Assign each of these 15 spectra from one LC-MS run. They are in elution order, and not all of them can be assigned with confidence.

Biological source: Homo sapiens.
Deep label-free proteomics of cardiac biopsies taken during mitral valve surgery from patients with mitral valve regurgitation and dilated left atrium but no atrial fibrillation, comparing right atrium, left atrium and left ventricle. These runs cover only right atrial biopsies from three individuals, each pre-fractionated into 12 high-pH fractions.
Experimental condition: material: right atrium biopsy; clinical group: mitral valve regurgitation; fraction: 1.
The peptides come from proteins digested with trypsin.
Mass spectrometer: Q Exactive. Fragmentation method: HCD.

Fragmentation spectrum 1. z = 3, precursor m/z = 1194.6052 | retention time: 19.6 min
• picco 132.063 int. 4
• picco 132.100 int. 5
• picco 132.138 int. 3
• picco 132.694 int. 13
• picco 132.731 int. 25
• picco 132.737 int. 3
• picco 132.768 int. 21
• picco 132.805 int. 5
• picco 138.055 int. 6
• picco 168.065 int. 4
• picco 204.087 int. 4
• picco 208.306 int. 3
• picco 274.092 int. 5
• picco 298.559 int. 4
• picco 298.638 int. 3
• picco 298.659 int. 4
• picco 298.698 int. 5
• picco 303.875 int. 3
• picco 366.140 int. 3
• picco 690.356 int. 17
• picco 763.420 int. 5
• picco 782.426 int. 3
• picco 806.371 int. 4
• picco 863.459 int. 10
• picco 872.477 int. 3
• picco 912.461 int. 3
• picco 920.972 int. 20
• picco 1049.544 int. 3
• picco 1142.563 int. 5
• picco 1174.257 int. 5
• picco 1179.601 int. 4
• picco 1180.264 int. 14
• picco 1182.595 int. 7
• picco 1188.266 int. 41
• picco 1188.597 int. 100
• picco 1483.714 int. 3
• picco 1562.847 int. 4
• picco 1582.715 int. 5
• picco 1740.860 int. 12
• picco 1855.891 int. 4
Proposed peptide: SRGPPRPRPAPAVGEAEDKENQQATSGPNQPSVR selected as M+1
ID confidence: tentative
Other contenders: none in contention
Assigned peaks: 1188.597: precursor-NH3³⁺; 1188.266: precursor-H2O³⁺; 920.972: b18²⁺; 1740.860: y16; 863.459: b17²⁺; 763.420: b15²⁺; 1855.891: y17; 912.461: b18-NH3²⁺; 1049.544: b20²⁺; 1483.714: y14

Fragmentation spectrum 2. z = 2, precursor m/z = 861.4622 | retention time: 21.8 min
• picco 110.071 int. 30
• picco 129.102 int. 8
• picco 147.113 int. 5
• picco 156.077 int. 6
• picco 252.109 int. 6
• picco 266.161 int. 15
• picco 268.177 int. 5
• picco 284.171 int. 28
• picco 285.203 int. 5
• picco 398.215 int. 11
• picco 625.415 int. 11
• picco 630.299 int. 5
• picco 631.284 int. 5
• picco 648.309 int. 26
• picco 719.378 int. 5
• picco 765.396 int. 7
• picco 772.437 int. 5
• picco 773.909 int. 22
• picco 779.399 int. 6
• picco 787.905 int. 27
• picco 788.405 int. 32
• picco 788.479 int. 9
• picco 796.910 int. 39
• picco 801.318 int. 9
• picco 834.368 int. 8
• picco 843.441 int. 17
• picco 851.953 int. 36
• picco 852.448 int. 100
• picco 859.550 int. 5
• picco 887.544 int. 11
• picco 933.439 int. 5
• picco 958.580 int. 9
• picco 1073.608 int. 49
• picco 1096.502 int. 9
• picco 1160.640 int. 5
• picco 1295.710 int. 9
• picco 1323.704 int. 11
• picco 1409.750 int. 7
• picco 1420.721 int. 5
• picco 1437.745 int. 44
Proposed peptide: KRNLLYVADSYNHK selected as M+1
ID confidence: confident
Other contenders: none in contention
Assigned peaks: 852.448: precursor-NH3²⁺; 1073.608: b9; 1437.745: b12; 796.910: y13²⁺; 851.953: precursor-H2O²⁺; 788.405: y13-NH3²⁺; 110.071: imm(H); 284.171: y2; 787.905: b13²⁺; 648.309: y5; 266.161: y2-H2O; 1323.704: b11; 625.415: b5; 887.544: b7; 398.215: y3; 1295.710: a11; 788.479: b6; 1096.502: y9; 958.580: b8; 129.102: y1-H2O; 834.368: y7; 1409.750: a12; 252.109: int(NH); 779.399: b13-NH3²⁺; 719.378: b12²⁺; 285.203: b2; 268.177: b2-NH3; 1160.640: b10; 147.113: y1; 630.299: y5-H2O; 631.284: y5-NH3; 933.439: y8; 1420.721: b12-NH3; 859.550: a7

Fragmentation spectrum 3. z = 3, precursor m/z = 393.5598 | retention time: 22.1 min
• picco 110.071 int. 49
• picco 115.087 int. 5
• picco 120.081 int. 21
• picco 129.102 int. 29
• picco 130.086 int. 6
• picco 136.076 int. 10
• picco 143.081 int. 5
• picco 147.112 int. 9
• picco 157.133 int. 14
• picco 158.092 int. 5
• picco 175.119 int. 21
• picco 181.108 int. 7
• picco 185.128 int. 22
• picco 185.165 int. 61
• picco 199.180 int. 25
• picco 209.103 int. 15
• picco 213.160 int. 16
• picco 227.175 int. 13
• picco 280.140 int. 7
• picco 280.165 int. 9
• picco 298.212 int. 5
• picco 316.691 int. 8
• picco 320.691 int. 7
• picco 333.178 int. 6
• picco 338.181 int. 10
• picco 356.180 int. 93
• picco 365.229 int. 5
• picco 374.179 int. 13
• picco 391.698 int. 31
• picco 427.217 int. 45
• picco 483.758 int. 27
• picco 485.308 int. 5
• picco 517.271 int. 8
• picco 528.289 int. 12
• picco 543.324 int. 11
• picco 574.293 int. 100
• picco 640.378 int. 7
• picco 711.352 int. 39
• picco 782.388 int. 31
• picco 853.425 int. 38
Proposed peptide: VLIAAHGNS(fo)LR
ID confidence: fairly confident
Other contenders: none in contention
Assigned peaks: 574.293: y5; 356.180: y6²⁺; 185.165: a2; 110.071: imm(H); 427.217: y8²⁺; 711.352: y6; 853.425: y8; 782.388: y7; 391.698: y7²⁺; 483.758: y9²⁺; 199.180: int(LI-CO); 185.128: int(IA); 175.119: y1; 213.160: b2; 209.103: int(AH); 157.133: int(IA-CO); 227.175: int(LI); 517.271: y4; 181.108: int(AH-CO); 280.140: int(AAH); 298.212: int(LIA); 115.087: int(AA-CO); 158.092: y1-NH3; 143.081: int(AA)

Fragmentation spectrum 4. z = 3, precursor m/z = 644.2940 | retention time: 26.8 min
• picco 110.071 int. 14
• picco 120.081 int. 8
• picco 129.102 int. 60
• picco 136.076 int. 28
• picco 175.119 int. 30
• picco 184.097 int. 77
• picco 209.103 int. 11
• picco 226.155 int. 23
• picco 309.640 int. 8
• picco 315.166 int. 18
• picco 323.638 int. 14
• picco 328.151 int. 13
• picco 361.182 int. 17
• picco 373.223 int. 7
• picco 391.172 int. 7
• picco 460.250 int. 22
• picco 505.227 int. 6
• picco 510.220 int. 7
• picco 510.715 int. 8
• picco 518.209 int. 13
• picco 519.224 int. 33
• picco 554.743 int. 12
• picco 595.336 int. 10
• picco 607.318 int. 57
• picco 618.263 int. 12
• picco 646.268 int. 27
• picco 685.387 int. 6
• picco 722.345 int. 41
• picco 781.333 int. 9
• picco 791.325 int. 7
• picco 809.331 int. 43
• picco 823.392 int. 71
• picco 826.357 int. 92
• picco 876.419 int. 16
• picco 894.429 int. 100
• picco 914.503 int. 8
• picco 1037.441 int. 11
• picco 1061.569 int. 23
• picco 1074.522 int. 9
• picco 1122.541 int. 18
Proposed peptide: HAHGDQYK(succ)ATDFVADR
ID confidence: fairly confident
Other contenders: none in contention
Assigned peaks: 894.429: y8; 823.392: y7; 607.318: y5; 809.331: b7; 722.345: y6; 519.224: b8²⁺; 175.119: y1; 136.076: imm(Y); 646.268: b6; 460.250: y4; 1122.541: y9; 361.182: y3; 876.419: y8-H2O; 110.071: imm(H); 323.638: b6²⁺; 328.151: b3-H2O; 518.209: b5; 554.743: b9²⁺; 209.103: b2; 1037.441: b8; 781.333: a7; 120.081: imm(F); 510.715: b8-NH3²⁺; 791.325: b7-H2O; 510.220: b8-H2O²⁺

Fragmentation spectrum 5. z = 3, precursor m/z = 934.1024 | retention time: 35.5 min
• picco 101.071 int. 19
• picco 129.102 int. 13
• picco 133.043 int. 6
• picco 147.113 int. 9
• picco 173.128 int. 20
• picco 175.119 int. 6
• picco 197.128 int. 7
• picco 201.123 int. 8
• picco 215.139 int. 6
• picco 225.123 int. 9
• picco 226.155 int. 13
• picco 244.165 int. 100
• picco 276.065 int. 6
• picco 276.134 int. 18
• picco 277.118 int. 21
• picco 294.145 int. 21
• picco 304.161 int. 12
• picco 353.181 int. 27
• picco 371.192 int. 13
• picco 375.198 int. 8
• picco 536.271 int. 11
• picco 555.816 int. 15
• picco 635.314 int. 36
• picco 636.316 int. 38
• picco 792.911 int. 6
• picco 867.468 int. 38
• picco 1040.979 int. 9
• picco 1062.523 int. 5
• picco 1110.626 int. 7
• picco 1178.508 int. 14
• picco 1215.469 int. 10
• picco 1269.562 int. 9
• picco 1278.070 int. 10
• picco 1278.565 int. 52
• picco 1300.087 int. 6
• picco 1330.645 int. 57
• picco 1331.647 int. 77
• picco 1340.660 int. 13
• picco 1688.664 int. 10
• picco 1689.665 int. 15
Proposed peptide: TVC(cam)DWETGHEPFNDPALRGEKDPK selected as M+2
ID confidence: tentative
Other contenders: none in contention
Assigned peaks: 244.165: y2; 1278.565: b22²⁺ iso1; 173.128: a2; 555.816: y10²⁺; 1689.665: b14 iso1; 129.102: y1-H2O; 226.155: y2-H2O; 1278.070: b22²⁺; 1215.469: b10; 1688.664: b14; 147.113: y1; 1269.562: b22-NH3²⁺; 201.123: b2; 1110.626: y10; 133.043: imm(C(cam))

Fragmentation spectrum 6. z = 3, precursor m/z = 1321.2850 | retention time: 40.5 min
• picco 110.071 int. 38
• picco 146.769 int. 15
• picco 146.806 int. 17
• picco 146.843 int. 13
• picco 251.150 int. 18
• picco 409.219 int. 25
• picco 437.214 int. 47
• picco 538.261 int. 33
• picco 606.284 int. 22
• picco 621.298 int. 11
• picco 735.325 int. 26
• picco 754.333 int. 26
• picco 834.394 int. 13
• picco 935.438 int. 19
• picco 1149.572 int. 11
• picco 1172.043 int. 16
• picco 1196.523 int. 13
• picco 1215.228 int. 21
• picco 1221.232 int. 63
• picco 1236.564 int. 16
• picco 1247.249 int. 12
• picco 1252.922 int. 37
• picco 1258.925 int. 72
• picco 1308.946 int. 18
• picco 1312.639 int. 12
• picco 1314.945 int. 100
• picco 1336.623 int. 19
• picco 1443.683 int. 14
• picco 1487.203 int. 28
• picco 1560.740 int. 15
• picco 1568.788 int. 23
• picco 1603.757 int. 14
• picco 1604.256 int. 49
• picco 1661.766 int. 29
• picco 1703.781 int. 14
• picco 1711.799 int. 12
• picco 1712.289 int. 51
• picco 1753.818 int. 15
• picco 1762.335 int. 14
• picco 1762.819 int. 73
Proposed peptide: ADIHTTDSFSTLTVENC(cam)N(deam)RNDAGKYTLTVENNSGSK selected as M+1
ID confidence: doubtful
Other contenders: ADIHTTDSFSTLTVENC(cam)NRN(deam)DAGKYTLTVENNSGSK selected as M+1 - doubtful; ADIHTTDSFSTLTVEN(deam)C(cam)NRNDAGKYTLTVENNSGSK selected as M+1 - doubtful
Assigned peaks for the first candidate: 1314.945: precursor-H2O³⁺; 1762.819: y32²⁺; 1258.925: y34³⁺; 1221.232: y33³⁺; 1712.289: y31²⁺; 1604.256: y29²⁺; 437.214: b4; 110.071: imm(H); 538.261: b5; 1661.766: y30²⁺; 1487.203: y27²⁺; 754.333: b7; 735.325: y7; 409.219: a4; 1568.788: y15; 606.284: y6; 1336.623: y24²⁺; 935.438: y9; 251.150: int(IH); 1172.043: y21²⁺; 1236.564: y22²⁺; 1753.818: y32-H2O²⁺; 1560.740: y28²⁺; 1443.683: y26²⁺; 1703.781: y31-NH3²⁺; 834.394: y8; 1312.639: y12; 1149.572: y11; 621.298: b6-H2O

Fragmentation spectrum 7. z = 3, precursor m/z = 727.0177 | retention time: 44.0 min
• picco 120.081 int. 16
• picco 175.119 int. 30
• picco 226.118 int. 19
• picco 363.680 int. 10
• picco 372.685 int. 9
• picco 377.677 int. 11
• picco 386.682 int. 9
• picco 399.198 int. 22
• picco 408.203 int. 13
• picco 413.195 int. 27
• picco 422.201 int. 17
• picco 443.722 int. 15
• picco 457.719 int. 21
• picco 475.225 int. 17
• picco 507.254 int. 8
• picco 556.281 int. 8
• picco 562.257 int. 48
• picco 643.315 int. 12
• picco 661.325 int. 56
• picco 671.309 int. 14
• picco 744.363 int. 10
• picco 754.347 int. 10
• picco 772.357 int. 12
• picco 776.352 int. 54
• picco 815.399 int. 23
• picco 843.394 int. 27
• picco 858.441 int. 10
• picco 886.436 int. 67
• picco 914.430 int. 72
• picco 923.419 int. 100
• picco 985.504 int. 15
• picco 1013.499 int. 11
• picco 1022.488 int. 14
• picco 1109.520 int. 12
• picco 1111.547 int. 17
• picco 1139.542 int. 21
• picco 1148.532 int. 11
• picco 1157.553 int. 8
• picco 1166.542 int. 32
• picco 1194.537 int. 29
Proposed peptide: unassigned

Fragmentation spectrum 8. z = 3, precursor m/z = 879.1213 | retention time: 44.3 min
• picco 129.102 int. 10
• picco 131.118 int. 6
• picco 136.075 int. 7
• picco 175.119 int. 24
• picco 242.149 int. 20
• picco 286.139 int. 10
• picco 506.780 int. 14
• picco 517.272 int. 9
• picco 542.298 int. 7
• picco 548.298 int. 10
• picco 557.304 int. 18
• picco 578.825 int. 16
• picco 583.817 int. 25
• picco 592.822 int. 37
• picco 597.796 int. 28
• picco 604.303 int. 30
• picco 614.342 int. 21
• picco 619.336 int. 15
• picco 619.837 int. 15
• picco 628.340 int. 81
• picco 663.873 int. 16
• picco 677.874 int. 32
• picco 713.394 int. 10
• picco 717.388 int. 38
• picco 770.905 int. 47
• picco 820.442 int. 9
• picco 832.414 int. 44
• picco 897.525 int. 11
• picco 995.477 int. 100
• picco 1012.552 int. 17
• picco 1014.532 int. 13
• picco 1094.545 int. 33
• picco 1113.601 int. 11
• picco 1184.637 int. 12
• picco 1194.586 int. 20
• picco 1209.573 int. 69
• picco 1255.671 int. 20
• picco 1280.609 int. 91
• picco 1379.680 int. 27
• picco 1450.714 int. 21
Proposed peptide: LQKRGTGGVDTAAVADVYDISNIDR selected as M+1
ID confidence: confident
Other contenders: none in contention
Assigned peaks: 995.477: y8; 1280.609: y11; 628.340: b13²⁺; 1209.573: y10; 770.905: b16²⁺; 832.414: y7; 717.388: y6; 592.822: b12²⁺; 1094.545: y9; 677.874: b14²⁺; 604.303: y5; 1379.680: y12; 583.817: b12-H2O²⁺; 175.119: y1; 1450.714: y13; 1255.671: b13; 242.149: b2; 557.304: b11²⁺; 1012.552: b10; 619.837: b13-H2O²⁺ iso1; 619.336: b13-H2O²⁺; 506.780: b10²⁺; 1184.637: b12; 1113.601: b11; 897.525: b9; 286.139: int(VAD); 713.394: b15²⁺; 548.298: b11-H2O²⁺; 517.272: y4; 820.442: b17²⁺; 136.075: imm(Y)

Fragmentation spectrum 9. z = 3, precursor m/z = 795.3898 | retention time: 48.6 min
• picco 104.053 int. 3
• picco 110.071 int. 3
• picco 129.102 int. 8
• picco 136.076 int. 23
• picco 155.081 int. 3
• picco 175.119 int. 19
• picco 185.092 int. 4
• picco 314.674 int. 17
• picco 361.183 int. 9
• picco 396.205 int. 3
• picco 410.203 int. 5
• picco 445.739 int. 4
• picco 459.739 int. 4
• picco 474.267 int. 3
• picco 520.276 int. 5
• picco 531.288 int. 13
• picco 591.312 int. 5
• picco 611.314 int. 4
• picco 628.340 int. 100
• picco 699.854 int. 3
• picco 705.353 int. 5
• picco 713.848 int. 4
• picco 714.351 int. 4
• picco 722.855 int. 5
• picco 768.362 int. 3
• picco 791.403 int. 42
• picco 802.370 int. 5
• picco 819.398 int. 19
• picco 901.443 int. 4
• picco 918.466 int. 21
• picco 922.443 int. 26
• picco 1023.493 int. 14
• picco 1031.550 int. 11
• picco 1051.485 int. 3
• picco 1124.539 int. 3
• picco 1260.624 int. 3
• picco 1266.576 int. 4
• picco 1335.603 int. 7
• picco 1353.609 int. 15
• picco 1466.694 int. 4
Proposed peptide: KDLYANNVLS(fo)GGTTMYPGIADR
ID confidence: tentative
Other contenders: none in contention
Assigned peaks: 628.340: y6; 791.403: y7; 922.443: y8; 136.076: imm(Y); 918.466: b8; 175.119: y1; 819.398: b7; 314.674: y6²⁺; 1353.609: y13; 1023.493: y9; 531.288: y5; 1031.550: b9; 361.183: y3; 1335.603: y13-H2O; 591.312: b5; 722.855: b14-H2O²⁺; 705.353: b6; 410.203: b7²⁺; 802.370: b7-NH3; 520.276: b4; 1466.694: y14; 714.351: y20³⁺; 611.314: y6-NH3; 459.739: b8²⁺; 901.443: b8-NH3; 104.053: imm(M); 474.267: y4; 396.205: y7²⁺; 1124.539: y10; 1260.624: b12; 155.081: int(PG)

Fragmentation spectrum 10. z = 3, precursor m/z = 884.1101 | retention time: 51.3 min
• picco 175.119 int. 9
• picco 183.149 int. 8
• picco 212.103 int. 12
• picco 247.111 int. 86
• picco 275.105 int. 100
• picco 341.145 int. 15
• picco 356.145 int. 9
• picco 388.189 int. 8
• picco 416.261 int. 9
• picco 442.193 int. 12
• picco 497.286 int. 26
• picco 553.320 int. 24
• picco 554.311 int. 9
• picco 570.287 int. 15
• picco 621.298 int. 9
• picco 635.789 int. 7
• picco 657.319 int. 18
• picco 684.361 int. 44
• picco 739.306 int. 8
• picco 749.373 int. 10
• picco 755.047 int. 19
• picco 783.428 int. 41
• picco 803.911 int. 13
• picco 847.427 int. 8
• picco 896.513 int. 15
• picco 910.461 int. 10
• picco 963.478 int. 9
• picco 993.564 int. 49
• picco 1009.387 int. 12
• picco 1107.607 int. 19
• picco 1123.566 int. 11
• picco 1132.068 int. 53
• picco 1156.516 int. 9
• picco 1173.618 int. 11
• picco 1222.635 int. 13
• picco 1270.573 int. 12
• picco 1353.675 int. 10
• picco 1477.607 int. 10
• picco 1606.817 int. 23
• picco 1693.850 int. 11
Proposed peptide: no reliable match

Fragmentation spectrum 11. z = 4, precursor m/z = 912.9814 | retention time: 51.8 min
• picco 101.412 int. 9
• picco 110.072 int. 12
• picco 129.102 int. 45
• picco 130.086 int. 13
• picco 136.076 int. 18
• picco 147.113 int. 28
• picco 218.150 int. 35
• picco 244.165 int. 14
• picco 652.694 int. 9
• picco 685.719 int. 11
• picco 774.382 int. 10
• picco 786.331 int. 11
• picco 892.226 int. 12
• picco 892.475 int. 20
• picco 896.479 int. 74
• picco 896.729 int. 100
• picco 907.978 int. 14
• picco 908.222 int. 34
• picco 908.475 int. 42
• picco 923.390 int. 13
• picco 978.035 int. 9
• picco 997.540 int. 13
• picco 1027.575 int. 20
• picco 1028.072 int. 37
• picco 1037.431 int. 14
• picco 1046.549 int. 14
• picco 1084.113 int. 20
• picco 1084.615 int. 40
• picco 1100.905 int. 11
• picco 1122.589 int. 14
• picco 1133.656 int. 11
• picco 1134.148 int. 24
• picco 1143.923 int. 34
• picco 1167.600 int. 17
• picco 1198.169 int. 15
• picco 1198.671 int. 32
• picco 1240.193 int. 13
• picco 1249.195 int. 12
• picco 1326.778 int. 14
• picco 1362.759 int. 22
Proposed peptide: VKLERPVIYIDQTRENVLVETLNHEM(ox)YEAK selected as M+3
ID confidence: fairly confident
Other contenders: none in contention
Assigned peaks: 129.102: y1-H2O; 908.475: precursor-NH3⁴⁺ iso2; 1084.615: b18²⁺ iso1; 1028.072: b17²⁺ iso1; 218.150: y2; 908.222: precursor-NH3⁴⁺ iso1; 1198.671: b20²⁺ iso1; 147.113: y1; 1134.148: b19²⁺ iso1; 1027.575: b17²⁺; 1084.113: b18²⁺; 136.076: imm(Y); 1198.169: b20²⁺; 907.978: precursor-NH3⁴⁺; 1326.778: b11; 1037.431: y8; 1240.193: b21-NH3²⁺; 923.390: y7; 130.086: y1-NH3; 110.072: imm(H); 1133.656: b19²⁺; 786.331: y6; 978.035: b16²⁺

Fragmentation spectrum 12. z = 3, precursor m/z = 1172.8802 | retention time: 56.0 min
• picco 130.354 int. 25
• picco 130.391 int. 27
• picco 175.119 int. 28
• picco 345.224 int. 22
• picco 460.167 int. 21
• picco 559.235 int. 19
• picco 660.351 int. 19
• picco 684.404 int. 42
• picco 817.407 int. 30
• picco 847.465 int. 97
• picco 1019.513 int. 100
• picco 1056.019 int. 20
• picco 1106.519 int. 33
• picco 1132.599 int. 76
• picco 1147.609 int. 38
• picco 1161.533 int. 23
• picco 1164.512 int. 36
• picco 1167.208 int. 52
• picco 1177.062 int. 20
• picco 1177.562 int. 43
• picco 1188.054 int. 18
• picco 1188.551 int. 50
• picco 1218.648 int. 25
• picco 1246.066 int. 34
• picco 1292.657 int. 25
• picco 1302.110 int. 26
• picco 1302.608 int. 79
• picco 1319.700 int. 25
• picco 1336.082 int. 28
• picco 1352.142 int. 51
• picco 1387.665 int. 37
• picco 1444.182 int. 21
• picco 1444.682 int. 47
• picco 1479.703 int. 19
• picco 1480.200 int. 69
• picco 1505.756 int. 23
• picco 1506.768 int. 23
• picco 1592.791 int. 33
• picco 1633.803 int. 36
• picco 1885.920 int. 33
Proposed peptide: AEGSDVANAVLDGADC(cam)IMLSGETAKGDYPLEAVR, carrying a sodium ion in place of a proton (+21.982 Da) at an undetermined site
ID confidence: tentative
Other contenders: none in contention
Assigned peaks: 1019.513: y9; 847.465: y7; 1302.608: y24²⁺ iso1; 1167.208: precursor-NH3³⁺; 1444.682: y27²⁺ iso1; 1177.562: y22²⁺ iso1; 684.404: y6; 1147.609: y10; 1164.512: b12; 1592.791: y15; 175.119: y1; 1302.110: y24²⁺; 1319.700: y12; 1218.648: y11; 1506.768: y14 iso1; 1505.756: y14; 345.224: y3; 1444.182: y27²⁺; 460.167: b5; 1177.062: y22²⁺; 660.351: y12²⁺; 1479.703: y28²⁺; 559.235: b6

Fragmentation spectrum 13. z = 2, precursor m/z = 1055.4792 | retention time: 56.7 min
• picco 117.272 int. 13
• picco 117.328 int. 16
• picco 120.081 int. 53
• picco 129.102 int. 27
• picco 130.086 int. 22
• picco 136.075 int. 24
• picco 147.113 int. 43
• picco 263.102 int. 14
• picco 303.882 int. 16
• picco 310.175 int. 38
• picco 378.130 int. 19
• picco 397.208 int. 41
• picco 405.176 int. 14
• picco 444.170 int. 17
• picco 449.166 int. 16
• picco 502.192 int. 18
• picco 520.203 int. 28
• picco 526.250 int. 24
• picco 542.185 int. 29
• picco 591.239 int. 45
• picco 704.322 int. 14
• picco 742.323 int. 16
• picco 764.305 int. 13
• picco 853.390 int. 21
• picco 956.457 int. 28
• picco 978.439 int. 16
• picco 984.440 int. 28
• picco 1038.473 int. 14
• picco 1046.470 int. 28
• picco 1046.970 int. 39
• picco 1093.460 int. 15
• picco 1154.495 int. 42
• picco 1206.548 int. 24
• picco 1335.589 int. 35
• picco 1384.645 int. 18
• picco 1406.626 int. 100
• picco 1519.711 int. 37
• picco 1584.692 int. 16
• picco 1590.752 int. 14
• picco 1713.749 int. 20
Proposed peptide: AAFDDAIAELDTLSEESYK + a sodium ion in place of a proton (+21.982 Da) (site open)
ID confidence: fairly confident
Other contenders: none in contention
Assigned peaks: 1406.626: y12; 120.081: imm(F); 591.239: b6; 147.113: y1; 1154.495: b11; 397.208: y3; 1046.970: precursor-NH3²⁺; 310.175: y2; 1519.711: y13; 1335.589: y11; 1046.470: precursor-H2O²⁺; 520.203: b5; 956.457: y8; 984.440: y17²⁺; 129.102: y1-H2O; 526.250: y4; 1206.548: y10; 136.075: imm(Y); 130.086: y1-NH3; 853.390: y15²⁺; 1713.749: b16; 378.130: int(FDD); 502.192: b5-H2O; 742.323: y6; 1584.692: b15; 449.166: int(AFDD); 1093.460: y9; 405.176: b4; 704.322: b7; 263.102: int(FD); 1590.752: y14

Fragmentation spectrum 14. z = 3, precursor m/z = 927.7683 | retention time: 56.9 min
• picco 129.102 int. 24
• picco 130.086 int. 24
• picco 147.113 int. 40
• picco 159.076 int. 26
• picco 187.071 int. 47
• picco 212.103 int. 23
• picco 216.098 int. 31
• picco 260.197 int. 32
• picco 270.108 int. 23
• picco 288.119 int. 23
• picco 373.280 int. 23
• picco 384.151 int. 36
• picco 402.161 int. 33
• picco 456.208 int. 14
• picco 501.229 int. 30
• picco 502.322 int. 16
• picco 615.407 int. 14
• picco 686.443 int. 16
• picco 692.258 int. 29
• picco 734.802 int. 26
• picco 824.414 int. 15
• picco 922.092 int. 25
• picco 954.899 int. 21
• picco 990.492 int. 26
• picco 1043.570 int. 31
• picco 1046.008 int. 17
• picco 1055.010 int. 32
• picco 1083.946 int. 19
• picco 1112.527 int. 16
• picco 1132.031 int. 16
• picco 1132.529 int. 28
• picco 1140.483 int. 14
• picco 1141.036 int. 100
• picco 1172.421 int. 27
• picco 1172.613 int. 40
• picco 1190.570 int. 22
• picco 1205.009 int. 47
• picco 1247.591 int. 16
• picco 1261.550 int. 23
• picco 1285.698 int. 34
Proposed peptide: DATNVGDEGGFAPNILENNEALELLK with a calcium ion in place of two protons (+37.947 Da) (unlocalised)
ID confidence: fairly confident
Other contenders: none in contention
Assigned peaks: 1141.036: y21²⁺; 187.071: b2; 1172.613: y10; 147.113: y1; 384.151: b4-H2O; 1285.698: y11; 402.161: b4; 260.197: y2; 1055.010: y19²⁺; 1043.570: y9; 216.098: int(TN); 501.229: b5; 1132.529: y21-NH3²⁺; 1172.421: b12; 159.076: a2; 922.092: precursor-NH3³⁺; 129.102: y1-H2O; 130.086: y1-NH3; 212.103: int(PN); 373.280: y3; 270.108: b3-H2O; 288.119: b3; 1190.570: y22²⁺; 1046.008: y19-H2O²⁺; 502.322: y4; 686.443: y6; 1247.591: y23²⁺; 1132.031: y21-H2O²⁺; 1112.527: y20²⁺; 615.407: y5

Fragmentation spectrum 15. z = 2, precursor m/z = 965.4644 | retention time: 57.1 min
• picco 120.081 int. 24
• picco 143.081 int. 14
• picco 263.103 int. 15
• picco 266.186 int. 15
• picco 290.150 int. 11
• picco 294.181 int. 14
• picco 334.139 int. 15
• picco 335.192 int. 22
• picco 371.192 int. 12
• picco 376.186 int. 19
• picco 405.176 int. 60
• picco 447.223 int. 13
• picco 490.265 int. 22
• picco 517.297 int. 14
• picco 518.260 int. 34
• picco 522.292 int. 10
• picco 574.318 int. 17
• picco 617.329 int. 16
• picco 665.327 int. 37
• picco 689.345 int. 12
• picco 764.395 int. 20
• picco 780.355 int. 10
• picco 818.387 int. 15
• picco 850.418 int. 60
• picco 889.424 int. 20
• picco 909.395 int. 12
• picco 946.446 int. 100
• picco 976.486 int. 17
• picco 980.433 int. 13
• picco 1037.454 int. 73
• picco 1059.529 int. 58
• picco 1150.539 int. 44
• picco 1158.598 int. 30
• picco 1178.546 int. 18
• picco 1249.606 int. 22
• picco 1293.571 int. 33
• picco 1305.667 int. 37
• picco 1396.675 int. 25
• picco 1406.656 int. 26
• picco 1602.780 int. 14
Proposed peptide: TT(fo)PPVLDSDGSFFLYSR
ID confidence: doubtful
Other contenders: T(fo)TPPVLDSDGSFFLYSR - doubtful; (fo)-TTPPVLDSDGSFFLYSR - doubtful
Assigned peaks for the first candidate: 850.418: y15²⁺; 1293.571: y11; 1406.656: y12; 120.081: imm(F); 1178.546: y10; 976.486: y8; 1602.780: y14